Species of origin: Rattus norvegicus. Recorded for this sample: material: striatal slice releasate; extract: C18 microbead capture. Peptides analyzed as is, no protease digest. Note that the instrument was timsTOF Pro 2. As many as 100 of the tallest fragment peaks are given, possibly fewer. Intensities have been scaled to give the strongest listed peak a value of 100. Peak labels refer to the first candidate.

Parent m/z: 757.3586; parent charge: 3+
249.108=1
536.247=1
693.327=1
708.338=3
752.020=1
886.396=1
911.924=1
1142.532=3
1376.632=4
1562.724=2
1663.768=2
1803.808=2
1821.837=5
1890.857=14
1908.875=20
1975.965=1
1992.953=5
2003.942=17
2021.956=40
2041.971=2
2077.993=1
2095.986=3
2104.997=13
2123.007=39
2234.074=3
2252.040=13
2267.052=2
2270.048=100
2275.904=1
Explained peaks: 2270.048 -> p; 2021.956 -> b18; 2123.007 -> b19; 1908.875 -> b17; 2003.942 -> b18-H2O; 1890.857 -> b17-H2O; 2104.997 -> b19-H2O; 1821.837 -> b16; 1376.632 -> b12; 708.338 -> y7; 1142.532 -> b10; 1562.724 -> b13; 1663.768 -> b14; 2041.971 -> y18; 1803.808 -> b16-H2O; 536.247 -> b9 2+; 249.108 -> y2; 886.396 -> b7
Sequences that fit: {"[+42.0106]-ADERKDEGKAPHWTSASLTE": "99%"}
Formula: C96H148N28O36
Mass error: -3.1 ppm
Explained intensity: 89%
Cleavages seen: 11 of 19
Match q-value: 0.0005
Taxon: Rattus norvegicus
Order taken from the database: A1-D2, E3-E7, G8-K9, P11-H12, S15-A16